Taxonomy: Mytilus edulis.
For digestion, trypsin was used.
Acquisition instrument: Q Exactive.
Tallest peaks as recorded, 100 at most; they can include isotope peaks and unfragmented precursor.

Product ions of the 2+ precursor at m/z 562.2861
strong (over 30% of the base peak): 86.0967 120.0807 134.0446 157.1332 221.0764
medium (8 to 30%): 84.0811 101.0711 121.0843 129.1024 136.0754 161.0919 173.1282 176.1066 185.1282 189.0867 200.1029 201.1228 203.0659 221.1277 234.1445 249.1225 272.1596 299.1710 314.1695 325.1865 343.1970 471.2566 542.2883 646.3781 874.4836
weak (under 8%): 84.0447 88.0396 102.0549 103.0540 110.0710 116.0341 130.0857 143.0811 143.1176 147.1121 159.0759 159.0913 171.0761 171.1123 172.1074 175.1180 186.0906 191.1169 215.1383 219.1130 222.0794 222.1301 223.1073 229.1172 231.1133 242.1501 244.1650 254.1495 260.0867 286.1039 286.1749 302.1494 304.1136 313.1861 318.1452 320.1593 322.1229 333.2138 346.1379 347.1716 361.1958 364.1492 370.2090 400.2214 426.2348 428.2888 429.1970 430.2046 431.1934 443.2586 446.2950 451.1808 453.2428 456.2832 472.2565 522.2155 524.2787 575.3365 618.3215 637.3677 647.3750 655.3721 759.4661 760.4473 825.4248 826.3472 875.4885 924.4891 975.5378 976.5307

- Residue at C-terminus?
  D, that is, aspartate.

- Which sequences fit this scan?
  1) AITGIQAFTSD	0.99

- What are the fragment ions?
  134.0446 (y1); 221.0764 (y2); 322.1229 (y3); 185.1282 (b2); 286.1749 (b3); 343.1970 (b4); 456.2832 (b5); 655.3721 (b7); 116.0341 (y1-H2O); 203.0659 (y2-H2O); 304.1136 (y3-H2O); 451.1808 (y4-H2O); 522.2155 (y5-H2O); 325.1865 (b4-H2O); 637.3677 (b7-H2O); 157.1332 (a2); 428.2888 (a5); 143.1176 (internal-GI-CO); 159.0759 (internal-TG); 161.0919 (internal-TS-CO); 171.0761 (internal-TS-H2O); 171.1123 (internal-GI); 172.1074 (internal-QA-CO); 189.0867 (internal-TS); 191.1169 (internal-AF-CO); 200.1029 (internal-QA); 215.1383 (internal-IT); 219.1130 (internal-AF); 221.1277 (internal-FT-CO); 231.1133 (internal-FT-H2O); 242.1501 (internal-IQ); 249.1225 (internal-FT); 254.1495 (internal-ITG-H2O); 272.1596 (internal-ITG); 299.1710 (internal-GIQ); 302.1494 (internal-AFT-H2O); 313.1861 (internal-IQA); 320.1593 (internal-AFT); 347.1716 (internal-QAF); 370.2090 (internal-GIQA); 400.2214 (internal-TGIQ); 84.0447 (immonium Q-NH3); 86.0967 (immonium L/I); 88.0396 (immonium D); 101.0711 (immonium Q); 120.0807 (immonium F); 121.0843 (immonium F isotope); 222.0794 (y2 isotope); 222.1301 (internal-FT-CO isotope)

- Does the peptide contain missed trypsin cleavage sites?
  Missed cleavages: none.

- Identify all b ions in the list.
  b2, b3, b4, b5 and b7.